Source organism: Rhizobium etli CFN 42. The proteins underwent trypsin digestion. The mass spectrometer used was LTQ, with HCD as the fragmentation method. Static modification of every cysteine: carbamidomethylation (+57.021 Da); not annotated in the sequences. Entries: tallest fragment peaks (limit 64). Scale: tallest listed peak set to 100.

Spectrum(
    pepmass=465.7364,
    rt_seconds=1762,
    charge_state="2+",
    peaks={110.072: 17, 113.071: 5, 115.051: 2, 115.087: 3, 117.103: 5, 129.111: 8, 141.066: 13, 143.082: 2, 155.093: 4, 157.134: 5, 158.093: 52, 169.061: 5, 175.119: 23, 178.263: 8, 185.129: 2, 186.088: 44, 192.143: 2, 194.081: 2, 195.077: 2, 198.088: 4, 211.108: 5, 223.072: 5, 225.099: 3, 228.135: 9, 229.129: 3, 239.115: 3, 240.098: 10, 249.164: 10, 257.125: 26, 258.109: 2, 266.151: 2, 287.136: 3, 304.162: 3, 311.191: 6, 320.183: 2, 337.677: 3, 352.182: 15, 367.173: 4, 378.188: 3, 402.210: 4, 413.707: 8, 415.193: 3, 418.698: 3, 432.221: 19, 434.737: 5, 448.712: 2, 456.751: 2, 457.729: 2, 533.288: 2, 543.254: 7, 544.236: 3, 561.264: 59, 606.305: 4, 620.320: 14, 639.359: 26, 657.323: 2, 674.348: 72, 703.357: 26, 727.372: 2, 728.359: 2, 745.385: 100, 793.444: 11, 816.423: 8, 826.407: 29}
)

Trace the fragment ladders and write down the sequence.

Neutral precursor mass: 929.458 Da, from m/z 465.7364 at charge 2+.

y ladder as read from the C-terminus, with water plus a proton (19.018) as the base:
y1 175.119: +156.101 = R
y2 304.162: +129.043 = E
y3 432.221: +128.059 = Q
y4 561.264: +129.043 = E
y5 674.348: +113.084 = L/I
y6 745.385: +71.037 = A
y7 816.423: +71.038 = A
Subtracting the last y ion from MH+: 114.04 = N

b ions: N-terminus first, starting mass one proton (1.007):
b2 186.088: +185.081 = tentatively A + N, or G + Q, order unknown
b3 257.125: +71.037 = A

Record: peptide NAAIEQER, matched; mass 929.457 Da, calculated. The mass differences alone cannot distinguish L from I.

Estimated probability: 0.99
Assigned peaks: 175.119: y1, 304.162: y2, 432.221: y3, 561.264: y4, 674.348: y5, 337.677: y5²⁺, 745.385: y6, 816.423: y7, 186.088: b2, 257.125: b3, 287.136: y2-NH3, 415.193: y3-NH3, 543.254: y4-H2O, 544.236: y4-NH3, 657.323: y5-NH3, 727.372: y6-H2O, 728.359: y6-NH3, 169.061: b2-NH3, 239.115: b3-H2O, 240.098: b3-NH3, 158.093: a2, 229.129: a3, 115.087: int AA-CO, 143.082: int AA, 157.134: int AI-CO, 185.129: int AI, 258.109: int EQ